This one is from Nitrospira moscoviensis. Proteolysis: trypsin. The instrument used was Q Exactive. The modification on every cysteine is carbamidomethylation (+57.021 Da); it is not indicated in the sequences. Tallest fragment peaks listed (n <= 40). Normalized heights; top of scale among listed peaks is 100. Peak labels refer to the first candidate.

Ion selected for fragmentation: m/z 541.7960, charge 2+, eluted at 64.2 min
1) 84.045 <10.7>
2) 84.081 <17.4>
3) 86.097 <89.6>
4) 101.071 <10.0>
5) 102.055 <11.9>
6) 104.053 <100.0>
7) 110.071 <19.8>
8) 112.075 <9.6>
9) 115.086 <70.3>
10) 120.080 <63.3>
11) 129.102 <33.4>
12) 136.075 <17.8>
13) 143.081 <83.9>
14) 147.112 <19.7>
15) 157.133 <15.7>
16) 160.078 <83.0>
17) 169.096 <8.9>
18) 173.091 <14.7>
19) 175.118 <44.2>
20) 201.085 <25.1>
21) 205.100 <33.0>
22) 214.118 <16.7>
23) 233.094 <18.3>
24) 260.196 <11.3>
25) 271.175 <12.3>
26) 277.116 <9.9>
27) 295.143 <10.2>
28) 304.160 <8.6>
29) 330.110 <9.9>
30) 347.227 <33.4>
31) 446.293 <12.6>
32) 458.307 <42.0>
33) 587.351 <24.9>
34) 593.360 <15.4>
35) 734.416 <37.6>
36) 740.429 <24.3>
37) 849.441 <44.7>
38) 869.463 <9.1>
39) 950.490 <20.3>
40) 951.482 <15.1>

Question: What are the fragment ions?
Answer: {"86.097": "imm(L/I)", "143.081": "b2", "115.086": "a2", "120.080": "imm(F)", "129.102": "y1-H2O", "347.227": "y3", "740.429": "y6", "147.112": "y1", "84.081": "imm(K-NH3)", "214.118": "b3", "593.360": "y5", "446.293": "y4", "102.055": "imm(E)", "260.196": "y2", "84.045": "imm(E-H2O)", "869.463": "y7"}

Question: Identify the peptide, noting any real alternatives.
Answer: AAAEFFVSLK [99%]
Apparently also in the isolation window: MTDFEGLIR (2+, m/z 541.27): y1 175.118, b2 233.094, y4 458.307, y5 587.351, y6 734.416, y7 849.441, y8 950.490